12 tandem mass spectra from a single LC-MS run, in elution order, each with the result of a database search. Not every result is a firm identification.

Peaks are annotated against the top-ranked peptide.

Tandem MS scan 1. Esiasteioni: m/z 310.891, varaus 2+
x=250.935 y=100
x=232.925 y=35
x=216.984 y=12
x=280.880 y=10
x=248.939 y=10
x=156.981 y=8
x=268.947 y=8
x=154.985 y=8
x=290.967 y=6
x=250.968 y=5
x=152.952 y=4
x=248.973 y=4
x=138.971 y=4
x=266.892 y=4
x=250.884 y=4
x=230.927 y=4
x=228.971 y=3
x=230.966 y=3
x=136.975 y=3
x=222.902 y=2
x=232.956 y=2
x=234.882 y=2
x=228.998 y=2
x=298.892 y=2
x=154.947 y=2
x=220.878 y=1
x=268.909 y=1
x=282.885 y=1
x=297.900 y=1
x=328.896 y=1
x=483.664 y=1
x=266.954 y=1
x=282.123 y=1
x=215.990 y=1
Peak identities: no assignments
Possible sequences: no confident match

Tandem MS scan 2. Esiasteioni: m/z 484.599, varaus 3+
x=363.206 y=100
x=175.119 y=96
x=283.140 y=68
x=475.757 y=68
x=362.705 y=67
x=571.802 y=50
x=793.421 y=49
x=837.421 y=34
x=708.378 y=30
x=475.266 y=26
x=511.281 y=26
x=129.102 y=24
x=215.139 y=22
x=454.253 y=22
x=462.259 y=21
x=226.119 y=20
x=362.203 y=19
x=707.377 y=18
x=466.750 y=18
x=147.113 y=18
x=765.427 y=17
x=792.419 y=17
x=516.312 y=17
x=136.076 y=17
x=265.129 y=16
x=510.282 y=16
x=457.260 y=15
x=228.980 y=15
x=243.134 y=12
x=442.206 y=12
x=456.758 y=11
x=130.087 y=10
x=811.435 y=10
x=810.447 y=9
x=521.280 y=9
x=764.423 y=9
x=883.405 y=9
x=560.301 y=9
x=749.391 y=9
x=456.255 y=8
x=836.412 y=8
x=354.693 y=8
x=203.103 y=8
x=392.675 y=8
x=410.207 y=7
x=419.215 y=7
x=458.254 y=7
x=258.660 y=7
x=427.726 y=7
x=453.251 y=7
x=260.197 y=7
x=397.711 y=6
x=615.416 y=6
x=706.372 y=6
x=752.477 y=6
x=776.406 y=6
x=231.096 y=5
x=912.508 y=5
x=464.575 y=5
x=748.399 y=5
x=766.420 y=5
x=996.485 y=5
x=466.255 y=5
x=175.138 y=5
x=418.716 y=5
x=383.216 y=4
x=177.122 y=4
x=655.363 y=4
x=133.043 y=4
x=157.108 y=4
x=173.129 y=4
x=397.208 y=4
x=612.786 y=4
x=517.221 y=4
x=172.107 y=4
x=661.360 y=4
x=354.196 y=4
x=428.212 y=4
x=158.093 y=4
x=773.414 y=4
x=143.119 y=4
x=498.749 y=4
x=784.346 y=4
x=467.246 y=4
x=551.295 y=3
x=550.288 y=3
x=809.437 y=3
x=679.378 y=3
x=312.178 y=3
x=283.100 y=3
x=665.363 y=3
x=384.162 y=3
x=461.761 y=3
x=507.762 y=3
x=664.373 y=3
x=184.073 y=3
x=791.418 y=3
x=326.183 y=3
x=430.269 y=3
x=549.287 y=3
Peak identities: y1 = 147.113 | y5 = 516.312 | y5^2 = 258.660 | y6 = 679.378 | y7 = 793.421 | y7^2 = 397.208 | b6 = 560.301 | b8 = 773.414 | y1-H2O = 129.102 | y1-NH3 = 130.087 | y6-H2O = 661.360 | Imm-Y = 136.076
Possible sequences:
1. KSTGSVVNYPSGKK [0.40]

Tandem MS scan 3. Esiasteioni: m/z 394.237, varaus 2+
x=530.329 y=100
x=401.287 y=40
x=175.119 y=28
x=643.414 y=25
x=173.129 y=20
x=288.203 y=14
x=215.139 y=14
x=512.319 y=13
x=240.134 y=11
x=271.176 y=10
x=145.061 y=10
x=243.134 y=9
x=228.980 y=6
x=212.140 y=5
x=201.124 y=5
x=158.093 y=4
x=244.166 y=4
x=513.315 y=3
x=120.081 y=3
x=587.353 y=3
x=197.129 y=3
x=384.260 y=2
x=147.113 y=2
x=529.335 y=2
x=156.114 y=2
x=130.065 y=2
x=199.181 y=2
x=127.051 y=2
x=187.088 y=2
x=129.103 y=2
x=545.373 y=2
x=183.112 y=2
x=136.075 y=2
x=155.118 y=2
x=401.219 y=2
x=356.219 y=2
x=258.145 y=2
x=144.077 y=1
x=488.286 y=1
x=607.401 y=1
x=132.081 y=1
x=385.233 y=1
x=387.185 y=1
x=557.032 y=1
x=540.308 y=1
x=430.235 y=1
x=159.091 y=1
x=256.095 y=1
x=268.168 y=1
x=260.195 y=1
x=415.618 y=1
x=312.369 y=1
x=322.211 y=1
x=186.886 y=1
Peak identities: y1 = 175.119 | y2 = 288.203 | y3 = 401.287 | y4 = 530.329 | y5 = 643.414 | y5^2 = 322.211 | b2 = 145.061 | b3 = 258.145 | b4 = 387.185 | y1-NH3 = 158.093 | y2-NH3 = 271.176 | y3-NH3 = 384.260 | y4-H2O = 512.319 | b2-H2O = 127.051 | b3-H2O = 240.134 | parent-H2O^2 = 385.233 | internal SI-CO = 173.129 | internal SI-H2O = 183.112 | internal SI = 201.124 | internal IE-CO = 215.139 | internal IE = 243.134 | internal IEI = 356.219
Possible sequences:
1. GSIEILR [0.85]
Mods: none
Intensity explained: 83%

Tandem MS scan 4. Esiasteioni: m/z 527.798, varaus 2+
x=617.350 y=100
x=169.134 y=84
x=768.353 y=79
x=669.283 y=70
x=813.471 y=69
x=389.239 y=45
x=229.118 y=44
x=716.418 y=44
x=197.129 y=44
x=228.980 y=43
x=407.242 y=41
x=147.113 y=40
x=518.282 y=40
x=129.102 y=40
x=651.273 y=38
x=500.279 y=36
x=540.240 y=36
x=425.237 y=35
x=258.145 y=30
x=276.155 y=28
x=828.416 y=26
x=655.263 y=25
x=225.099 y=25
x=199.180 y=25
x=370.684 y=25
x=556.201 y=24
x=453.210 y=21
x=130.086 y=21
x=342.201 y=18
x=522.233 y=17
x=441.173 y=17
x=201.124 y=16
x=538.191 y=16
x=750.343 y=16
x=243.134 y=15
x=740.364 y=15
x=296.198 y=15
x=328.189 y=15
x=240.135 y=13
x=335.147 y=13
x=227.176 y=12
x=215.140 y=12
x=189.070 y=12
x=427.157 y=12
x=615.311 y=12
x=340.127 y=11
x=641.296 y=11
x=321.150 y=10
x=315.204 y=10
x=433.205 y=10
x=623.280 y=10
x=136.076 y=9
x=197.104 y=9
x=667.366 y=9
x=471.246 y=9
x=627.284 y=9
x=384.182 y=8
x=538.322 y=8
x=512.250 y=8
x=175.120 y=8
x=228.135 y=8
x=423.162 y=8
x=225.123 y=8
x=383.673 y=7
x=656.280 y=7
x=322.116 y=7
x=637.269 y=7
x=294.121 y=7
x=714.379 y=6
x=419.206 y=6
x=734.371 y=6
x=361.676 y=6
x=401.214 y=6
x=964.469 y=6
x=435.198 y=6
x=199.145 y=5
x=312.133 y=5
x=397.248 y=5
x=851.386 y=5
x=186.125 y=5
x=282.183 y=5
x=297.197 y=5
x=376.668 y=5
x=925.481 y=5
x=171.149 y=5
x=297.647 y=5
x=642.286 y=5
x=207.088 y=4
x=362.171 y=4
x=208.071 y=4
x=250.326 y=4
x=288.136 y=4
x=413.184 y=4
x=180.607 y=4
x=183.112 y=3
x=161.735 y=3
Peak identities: y1 = 175.120 | y3 = 401.214 | y4 = 500.279 | y5 = 615.311 | y6 = 714.379 | y7 = 828.416 | b2 = 227.176 | a2 = 199.180
Possible sequences:
1. ILNVDVPER [0.90]
Mods: none
Intensity explained: 7%

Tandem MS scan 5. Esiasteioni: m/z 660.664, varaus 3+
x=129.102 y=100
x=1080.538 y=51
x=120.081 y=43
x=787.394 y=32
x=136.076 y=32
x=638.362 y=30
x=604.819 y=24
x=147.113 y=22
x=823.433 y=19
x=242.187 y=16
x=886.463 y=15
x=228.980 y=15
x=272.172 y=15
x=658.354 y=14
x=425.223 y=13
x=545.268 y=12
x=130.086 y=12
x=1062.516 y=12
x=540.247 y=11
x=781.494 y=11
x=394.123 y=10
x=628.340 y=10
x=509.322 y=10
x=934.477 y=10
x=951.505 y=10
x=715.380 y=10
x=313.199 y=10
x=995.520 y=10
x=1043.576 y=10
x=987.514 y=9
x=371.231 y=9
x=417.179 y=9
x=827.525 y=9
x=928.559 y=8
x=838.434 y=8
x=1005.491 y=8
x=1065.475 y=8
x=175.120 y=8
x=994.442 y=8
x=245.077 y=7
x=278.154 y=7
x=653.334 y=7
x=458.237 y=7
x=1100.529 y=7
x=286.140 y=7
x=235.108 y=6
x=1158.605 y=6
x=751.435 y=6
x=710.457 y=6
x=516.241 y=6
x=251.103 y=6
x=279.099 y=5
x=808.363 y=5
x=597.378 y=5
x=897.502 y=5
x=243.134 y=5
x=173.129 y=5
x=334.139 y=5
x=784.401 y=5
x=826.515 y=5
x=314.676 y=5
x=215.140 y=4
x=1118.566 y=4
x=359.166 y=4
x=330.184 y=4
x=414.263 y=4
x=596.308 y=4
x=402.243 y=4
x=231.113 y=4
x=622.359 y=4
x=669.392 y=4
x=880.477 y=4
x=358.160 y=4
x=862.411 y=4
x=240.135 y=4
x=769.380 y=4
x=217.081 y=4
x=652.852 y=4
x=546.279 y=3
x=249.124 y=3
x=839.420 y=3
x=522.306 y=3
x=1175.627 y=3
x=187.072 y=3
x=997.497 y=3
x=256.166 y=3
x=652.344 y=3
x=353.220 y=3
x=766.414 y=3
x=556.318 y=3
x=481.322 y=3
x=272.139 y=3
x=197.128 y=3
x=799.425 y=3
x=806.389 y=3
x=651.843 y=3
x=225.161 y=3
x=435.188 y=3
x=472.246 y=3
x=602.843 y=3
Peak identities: y1 = 175.120 | y3 = 402.243 | y5 = 628.340 | y5^2 = 314.676 | y6 = 715.380 | y7 = 862.411 | b9 = 1005.491 | b10 = 1118.566 | y2-NH3 = 272.139 | Imm-Y = 136.076
Possible sequences:
1. KYGLIAEDDLM[Oxidation]SPEINR [0.50]
Likely also present: YDDFALTHVIK (2+), giving y1 = 147.113 | b2 = 279.099 | b3 = 394.123 | y5 = 597.378 | y6 = 710.457 | y7 = 781.494 | y8 = 928.559

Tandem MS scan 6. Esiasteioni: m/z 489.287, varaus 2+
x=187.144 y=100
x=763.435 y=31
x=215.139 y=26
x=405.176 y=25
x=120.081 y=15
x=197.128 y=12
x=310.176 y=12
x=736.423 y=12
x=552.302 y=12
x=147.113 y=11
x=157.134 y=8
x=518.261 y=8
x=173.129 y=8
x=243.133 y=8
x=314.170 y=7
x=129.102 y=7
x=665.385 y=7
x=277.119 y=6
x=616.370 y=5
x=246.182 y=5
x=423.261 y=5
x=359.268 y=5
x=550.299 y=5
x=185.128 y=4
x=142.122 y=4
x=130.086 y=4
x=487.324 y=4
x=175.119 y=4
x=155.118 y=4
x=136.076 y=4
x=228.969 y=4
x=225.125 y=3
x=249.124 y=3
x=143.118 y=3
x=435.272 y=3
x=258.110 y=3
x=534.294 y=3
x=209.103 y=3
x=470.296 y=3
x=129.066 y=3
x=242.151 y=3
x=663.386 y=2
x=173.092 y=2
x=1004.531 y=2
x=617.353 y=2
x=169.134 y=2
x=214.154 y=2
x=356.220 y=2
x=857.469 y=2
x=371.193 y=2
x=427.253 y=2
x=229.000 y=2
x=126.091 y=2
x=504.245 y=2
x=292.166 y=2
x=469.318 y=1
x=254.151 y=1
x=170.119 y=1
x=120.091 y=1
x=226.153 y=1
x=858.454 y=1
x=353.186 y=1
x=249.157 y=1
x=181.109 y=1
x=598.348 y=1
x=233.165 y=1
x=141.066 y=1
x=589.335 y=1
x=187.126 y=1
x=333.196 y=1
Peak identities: y1 = 147.113 | y2 = 246.182 | y3 = 359.268 | y4 = 487.324 | y5 = 616.370 | y6 = 763.435 | b2 = 215.139 | y1-H2O = 129.102 | y1-NH3 = 130.086 | y4-NH3 = 470.296 | b2-H2O = 197.128 | a2 = 187.144 | internal QI-CO = 214.154 | internal QI = 242.151 | internal FE-CO = 249.124 | internal EQ = 258.110 | internal FE = 277.119 | internal EQI = 371.193 | internal FEQ = 405.176 | internal LFEQ = 518.261 | Imm-F = 120.081
Possible sequences:
1. TLFEQIVK [0.95]
Mods: none
Intensity explained: 63%

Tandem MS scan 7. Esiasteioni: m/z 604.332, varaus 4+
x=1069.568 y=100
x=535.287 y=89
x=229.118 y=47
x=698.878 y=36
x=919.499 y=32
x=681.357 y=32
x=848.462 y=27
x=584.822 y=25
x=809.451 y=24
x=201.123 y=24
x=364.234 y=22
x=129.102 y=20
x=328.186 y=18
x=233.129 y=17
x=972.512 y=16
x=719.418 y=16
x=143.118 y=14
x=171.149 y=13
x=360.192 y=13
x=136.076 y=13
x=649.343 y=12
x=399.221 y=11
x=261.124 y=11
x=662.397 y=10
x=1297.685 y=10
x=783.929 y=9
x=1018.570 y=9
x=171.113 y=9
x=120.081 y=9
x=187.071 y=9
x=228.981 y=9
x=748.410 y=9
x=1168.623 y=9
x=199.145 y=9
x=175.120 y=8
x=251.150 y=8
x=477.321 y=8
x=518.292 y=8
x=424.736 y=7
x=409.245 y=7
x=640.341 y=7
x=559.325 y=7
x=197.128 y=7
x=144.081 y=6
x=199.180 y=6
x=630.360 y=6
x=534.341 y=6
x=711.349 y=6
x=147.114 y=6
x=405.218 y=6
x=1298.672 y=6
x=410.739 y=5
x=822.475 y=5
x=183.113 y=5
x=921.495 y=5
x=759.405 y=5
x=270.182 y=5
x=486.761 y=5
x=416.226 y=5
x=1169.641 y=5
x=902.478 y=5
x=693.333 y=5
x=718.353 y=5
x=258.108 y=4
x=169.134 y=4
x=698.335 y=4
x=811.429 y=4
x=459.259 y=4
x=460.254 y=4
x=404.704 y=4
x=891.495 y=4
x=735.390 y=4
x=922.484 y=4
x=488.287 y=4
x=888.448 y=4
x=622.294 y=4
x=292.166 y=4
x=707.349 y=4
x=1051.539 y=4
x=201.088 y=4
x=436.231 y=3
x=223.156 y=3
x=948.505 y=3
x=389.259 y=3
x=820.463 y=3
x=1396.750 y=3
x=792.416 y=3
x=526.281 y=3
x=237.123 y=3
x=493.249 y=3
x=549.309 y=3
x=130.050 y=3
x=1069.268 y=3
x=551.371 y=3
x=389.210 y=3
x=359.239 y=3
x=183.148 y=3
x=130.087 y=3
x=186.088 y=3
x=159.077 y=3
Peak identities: no assignments
Possible sequences: not identified

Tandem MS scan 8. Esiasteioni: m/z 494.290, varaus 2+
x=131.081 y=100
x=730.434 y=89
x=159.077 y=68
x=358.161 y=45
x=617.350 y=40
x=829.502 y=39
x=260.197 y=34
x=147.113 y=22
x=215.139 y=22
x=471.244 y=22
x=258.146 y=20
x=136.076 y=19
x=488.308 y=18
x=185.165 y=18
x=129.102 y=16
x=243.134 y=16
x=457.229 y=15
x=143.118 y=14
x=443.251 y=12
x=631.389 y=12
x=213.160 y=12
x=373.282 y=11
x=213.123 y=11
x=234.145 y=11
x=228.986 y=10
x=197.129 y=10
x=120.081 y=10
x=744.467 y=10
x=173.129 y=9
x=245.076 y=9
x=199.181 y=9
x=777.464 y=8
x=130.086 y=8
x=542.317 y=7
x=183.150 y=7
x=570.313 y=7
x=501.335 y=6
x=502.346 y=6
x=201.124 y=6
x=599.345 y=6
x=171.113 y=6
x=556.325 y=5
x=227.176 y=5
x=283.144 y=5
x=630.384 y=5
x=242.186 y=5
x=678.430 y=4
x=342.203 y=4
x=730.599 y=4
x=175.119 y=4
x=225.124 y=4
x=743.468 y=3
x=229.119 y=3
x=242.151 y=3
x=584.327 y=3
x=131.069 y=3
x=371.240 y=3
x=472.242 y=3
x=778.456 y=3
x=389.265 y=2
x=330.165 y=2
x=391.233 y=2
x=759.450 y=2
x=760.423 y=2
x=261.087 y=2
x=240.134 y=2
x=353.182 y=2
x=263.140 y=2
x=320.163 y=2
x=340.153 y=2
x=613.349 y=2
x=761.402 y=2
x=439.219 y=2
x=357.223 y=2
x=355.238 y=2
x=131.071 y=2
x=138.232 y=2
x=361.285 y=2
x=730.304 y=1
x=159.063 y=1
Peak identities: y1 = 147.113 | y2 = 260.197 | y6 = 759.450 | b2 = 229.119 | b3 = 358.161 | b4 = 471.244 | b5 = 599.345 | y1-H2O = 129.102 | y1-NH3 = 130.086 | y2-H2O = 242.186 | b3-H2O = 340.153 | a2 = 201.124 | a3 = 330.165 | a4 = 443.251
Possible sequences:
1. LDELKEIK [0.50]

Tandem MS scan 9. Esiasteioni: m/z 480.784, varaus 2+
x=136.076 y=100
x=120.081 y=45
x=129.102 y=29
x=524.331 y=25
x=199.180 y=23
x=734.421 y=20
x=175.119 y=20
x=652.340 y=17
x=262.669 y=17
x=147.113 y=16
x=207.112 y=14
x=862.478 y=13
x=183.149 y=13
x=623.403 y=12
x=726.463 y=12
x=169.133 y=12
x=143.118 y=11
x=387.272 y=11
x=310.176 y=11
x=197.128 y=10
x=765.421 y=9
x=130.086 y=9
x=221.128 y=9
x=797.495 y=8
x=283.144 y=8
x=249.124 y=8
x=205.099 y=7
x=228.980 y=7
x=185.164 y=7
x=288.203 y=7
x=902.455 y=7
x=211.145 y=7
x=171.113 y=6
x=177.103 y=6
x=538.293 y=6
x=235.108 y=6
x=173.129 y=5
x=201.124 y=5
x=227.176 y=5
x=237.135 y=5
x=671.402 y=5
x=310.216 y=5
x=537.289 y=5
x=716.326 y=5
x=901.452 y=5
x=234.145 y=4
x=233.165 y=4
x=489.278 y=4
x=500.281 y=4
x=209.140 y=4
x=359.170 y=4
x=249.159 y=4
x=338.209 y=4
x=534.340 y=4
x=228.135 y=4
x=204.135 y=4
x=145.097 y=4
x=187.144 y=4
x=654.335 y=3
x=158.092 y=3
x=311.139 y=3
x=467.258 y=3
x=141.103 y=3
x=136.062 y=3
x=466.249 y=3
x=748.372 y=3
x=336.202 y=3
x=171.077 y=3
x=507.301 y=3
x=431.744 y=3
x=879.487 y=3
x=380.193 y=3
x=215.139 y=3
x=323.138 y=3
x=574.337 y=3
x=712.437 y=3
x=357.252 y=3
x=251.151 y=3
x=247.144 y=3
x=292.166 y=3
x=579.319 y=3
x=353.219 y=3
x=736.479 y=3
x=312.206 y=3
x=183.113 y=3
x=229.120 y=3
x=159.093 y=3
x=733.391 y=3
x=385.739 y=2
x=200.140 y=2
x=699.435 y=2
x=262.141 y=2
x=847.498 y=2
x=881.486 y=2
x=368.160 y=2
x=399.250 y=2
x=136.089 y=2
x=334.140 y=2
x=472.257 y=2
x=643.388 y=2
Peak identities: no assignments
Possible sequences: unidentified

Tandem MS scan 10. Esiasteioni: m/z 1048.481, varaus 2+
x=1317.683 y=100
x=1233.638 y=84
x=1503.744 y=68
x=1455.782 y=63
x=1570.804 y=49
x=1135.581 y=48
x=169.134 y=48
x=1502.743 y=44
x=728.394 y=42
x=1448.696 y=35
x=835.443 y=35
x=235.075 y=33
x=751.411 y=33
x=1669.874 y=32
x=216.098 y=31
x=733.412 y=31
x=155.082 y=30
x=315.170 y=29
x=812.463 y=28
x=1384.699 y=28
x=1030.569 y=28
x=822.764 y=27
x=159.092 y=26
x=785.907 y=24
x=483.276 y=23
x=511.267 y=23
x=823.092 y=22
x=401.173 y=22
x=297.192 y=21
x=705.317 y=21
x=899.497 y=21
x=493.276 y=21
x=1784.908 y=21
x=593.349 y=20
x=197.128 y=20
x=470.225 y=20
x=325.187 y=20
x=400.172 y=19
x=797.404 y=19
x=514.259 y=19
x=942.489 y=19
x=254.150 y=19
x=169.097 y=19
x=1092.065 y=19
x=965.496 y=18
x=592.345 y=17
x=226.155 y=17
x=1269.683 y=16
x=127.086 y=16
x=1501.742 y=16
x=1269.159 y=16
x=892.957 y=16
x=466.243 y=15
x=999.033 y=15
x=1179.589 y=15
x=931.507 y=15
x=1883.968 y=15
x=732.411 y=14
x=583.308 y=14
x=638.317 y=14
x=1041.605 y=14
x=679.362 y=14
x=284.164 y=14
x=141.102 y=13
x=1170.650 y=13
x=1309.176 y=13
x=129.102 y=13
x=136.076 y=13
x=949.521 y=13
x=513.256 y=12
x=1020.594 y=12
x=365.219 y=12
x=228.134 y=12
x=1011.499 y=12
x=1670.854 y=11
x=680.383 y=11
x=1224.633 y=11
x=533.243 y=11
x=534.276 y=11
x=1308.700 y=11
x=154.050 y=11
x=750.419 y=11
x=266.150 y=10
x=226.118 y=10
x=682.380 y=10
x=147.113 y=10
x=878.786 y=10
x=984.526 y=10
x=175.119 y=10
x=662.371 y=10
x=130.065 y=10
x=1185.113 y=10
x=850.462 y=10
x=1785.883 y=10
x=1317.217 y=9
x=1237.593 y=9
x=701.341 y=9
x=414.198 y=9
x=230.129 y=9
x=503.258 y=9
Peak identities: y1 = 147.113 | y11 = 1237.593 | y13 = 1448.696 | b2 = 235.075 | b5 = 533.243 | y1-H2O = 129.102 | y13-CH4SO = 1384.699
Possible sequences:
1. SM[Oxidation]LNADPNGPVVM[Oxidation]MITDMK [0.40]
2. SM[Oxidation]LNADPNGPVVMM[Oxidation]ITDMK [0.30]
3. SM[Oxidation]LNADPNGPVVMMITDM[Oxidation]K [0.20]
The peaks do not settle the modification site.

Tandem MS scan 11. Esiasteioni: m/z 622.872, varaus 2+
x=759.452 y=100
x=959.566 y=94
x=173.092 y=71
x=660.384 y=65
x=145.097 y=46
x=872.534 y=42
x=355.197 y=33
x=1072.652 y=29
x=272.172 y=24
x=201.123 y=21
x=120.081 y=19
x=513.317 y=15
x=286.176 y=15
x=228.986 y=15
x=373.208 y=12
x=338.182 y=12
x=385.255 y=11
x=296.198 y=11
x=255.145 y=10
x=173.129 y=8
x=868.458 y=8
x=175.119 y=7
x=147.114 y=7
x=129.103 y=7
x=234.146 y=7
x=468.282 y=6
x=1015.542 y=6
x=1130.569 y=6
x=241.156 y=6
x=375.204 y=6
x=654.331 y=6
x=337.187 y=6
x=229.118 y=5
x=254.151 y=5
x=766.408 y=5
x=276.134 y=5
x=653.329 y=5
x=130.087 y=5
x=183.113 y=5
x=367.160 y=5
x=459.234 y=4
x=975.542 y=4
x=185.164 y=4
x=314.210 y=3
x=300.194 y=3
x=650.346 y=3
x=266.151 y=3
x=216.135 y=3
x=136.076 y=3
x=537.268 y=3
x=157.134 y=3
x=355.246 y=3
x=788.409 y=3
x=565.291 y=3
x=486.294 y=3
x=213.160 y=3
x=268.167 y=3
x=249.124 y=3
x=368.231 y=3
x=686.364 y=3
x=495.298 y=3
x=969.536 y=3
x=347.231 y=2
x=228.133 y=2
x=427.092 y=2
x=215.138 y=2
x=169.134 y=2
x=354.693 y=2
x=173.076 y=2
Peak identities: y1 = 175.119 | y2 = 272.172 | y3 = 385.255 | y4 = 513.317 | y5 = 660.384 | y6 = 759.452 | y7 = 872.534 | y8 = 959.566 | y9 = 1072.652 | b2 = 173.092 | b3 = 286.176 | b4 = 373.208 | b5 = 486.294 | y2-NH3 = 255.145 | y3-NH3 = 368.231 | b3-H2O = 268.167 | b4-H2O = 355.197 | b5-H2O = 468.282 | a2 = 145.097 | internal LS-CO = 173.129 | internal LS-H2O = 183.113 | internal IV-CO = 185.164 | internal LS = 201.123 | internal IV = 213.160 | internal FQ = 276.134 | internal LSI-H2O = 296.198 | internal SIV = 300.194 | internal LSI = 314.210 | internal VFQ = 375.204 | Imm-F = 120.081
Possible sequences:
1. TALSIVFQIPR [0.99]
Mods: none
Intensity explained: 79%

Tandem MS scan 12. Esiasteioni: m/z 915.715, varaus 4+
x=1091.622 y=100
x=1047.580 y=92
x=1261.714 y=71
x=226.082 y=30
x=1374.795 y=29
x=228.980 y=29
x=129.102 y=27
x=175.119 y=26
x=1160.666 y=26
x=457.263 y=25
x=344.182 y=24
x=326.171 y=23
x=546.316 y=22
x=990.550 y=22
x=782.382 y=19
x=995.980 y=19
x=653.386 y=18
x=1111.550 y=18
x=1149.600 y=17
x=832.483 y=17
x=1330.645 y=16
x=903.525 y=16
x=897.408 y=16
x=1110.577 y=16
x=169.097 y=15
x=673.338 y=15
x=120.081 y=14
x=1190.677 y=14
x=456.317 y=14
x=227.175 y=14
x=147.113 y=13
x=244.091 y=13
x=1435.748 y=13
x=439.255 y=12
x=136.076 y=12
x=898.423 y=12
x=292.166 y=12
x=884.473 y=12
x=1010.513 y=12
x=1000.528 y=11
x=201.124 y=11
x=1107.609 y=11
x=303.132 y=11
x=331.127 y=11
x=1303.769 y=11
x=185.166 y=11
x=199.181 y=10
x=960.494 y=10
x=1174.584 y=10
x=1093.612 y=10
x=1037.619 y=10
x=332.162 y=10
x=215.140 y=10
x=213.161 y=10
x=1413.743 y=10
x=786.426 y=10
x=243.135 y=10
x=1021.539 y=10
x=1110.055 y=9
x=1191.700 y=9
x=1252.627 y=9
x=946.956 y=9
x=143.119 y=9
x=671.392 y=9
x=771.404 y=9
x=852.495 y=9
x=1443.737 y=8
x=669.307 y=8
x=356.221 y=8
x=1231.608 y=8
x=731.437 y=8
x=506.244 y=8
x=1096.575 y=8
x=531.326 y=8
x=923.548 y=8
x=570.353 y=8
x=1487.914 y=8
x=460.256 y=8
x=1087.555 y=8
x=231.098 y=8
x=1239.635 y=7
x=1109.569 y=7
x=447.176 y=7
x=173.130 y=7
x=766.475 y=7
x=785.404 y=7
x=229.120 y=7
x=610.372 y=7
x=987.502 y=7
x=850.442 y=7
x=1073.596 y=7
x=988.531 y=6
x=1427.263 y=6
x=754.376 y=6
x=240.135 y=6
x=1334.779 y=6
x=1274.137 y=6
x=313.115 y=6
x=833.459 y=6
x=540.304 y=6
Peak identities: no assignments
Possible sequences: no peptide assigned
A peptide near this m/z would explain some peaks: ETLLITLGSATSLGVVTR (2+), giving y1 = 175.119 | b2 = 231.098 | b3 = 344.182 | b4 = 457.263 | y5 = 531.326 | b5 = 570.353 | y7 = 731.437 | y8 = 832.483 | y9 = 903.525 | y11 = 1047.580 | y12 = 1160.666 | y13 = 1261.714 | y14 = 1374.795

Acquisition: Recorded for this sample: organism: Metallosphaera javensis; material: whole cells; treatment: none (host monoculture). The enzyme used for digestion was trypsin. Mass spectrometer: Orbitrap Exploris 480. Fragmentation method: HCD.